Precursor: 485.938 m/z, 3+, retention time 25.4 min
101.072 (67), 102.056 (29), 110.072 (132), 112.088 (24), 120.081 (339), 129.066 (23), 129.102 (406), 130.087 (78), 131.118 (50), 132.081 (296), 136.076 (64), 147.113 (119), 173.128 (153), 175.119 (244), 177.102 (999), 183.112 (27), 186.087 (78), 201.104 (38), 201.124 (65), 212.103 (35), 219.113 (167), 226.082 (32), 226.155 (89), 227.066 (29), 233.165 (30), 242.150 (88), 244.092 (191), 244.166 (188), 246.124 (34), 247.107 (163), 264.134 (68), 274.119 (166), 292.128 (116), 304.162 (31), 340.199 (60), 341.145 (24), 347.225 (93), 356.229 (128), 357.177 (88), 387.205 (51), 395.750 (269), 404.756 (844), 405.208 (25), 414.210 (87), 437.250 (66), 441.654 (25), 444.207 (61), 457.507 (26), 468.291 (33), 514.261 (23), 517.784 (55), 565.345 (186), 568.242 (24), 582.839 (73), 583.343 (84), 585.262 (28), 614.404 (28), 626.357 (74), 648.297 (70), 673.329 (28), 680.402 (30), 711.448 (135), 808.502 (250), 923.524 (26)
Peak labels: 101.072 (imm(Q)), 120.081 (imm(F)), 129.102 (y1-H2O), 130.087 (y1-NH3), 147.113 (y1), 173.128 (internal SL-CO), 177.102 (a1), 183.112 (internal SL-H2O), 201.124 (internal SL), 212.103 (internal PN), 226.155 (y2-H2O), 242.150 (internal LQ), 244.092 (internal QD), 244.166 (y2), 264.134 (a2), 274.119 (b2-H2O), 292.128 (b2), 340.199 (internal PNK), 341.145 (internal QDP), 356.229 (y6++), 357.177 (internal LQD), 387.205 (b3-H2O), 404.756 (y7++), 405.208 (b3), 437.250 (internal PPNK), 444.207 (internal SLQD), 468.291 (internal PNKK), 517.784 (y9-NH3++), 565.345 (internal PPNKK), 582.839 (y10++), 583.343 (y10++ iso1), 614.404 (y5), 626.357 (y11++), 648.297 (b5), 711.448 (y6), 808.502 (y7), 923.524 (y8)
Interpretation: (+57.02)-FSLQDPPNKKPK [probable, 90%]
Molecular formula: C66H106N18O19
Backbone bonds with an ion: 9 of 11
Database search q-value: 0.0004
Protein: UDP-glucose 6-dehydrogenase (UGDH, O60701)

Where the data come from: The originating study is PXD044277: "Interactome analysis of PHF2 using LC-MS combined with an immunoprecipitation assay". organism=Homo sapiens. The sample: strain: HepG2; material: cells; genotype: overexpression of Flag/SBP-tagged PHF2; extract: streptavidin affinity pull-down; treatment: bait: Flag/SBP-PHF2. enzyme=trypsin. Spectra from Q Exactive, fragmentation method HCD.